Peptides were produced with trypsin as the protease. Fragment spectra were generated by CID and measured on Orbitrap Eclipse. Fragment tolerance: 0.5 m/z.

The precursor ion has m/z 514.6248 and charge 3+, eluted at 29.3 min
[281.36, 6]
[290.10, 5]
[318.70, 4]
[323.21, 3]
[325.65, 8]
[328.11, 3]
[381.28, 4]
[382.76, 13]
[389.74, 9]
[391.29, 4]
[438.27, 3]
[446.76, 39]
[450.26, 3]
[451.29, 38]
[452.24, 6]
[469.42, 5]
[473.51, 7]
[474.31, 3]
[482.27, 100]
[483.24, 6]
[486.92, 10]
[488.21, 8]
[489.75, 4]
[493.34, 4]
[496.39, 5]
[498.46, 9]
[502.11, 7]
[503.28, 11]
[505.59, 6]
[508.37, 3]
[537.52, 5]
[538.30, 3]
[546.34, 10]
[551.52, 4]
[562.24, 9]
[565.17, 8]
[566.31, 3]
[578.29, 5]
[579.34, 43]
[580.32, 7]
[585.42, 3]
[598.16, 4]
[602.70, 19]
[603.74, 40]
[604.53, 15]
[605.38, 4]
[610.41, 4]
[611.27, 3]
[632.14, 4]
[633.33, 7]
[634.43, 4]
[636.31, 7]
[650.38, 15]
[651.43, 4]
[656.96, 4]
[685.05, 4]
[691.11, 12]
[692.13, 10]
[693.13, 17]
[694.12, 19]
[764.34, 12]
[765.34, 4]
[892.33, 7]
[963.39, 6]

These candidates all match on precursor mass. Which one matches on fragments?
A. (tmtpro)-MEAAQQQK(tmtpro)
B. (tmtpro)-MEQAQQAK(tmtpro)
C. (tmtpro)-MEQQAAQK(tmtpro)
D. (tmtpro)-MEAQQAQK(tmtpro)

D; (tmtpro)-MEAQQAQK(tmtpro). Looking at matched b and y ions, we get 7 for A, 9 for B, 10 for C and 12 for D.

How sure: almost certain
Assigned peaks:
325.65  y3(2+)
382.76  b4(2+)
389.74  y4(2+)
446.76  b5(2+)
451.29  y1
452.24  y1 iso1
482.27  b6(2+)
546.34  b7(2+)
562.24  y2-17
565.17  b2
566.31  b2 iso1
579.34  y2
580.32  y2 iso1
633.33  y3-17
634.43  y3-17 iso1
636.31  b3
650.38  y3
651.43  y3 iso1
764.34  b4
765.34  b4 iso1
892.33  b5
963.39  b6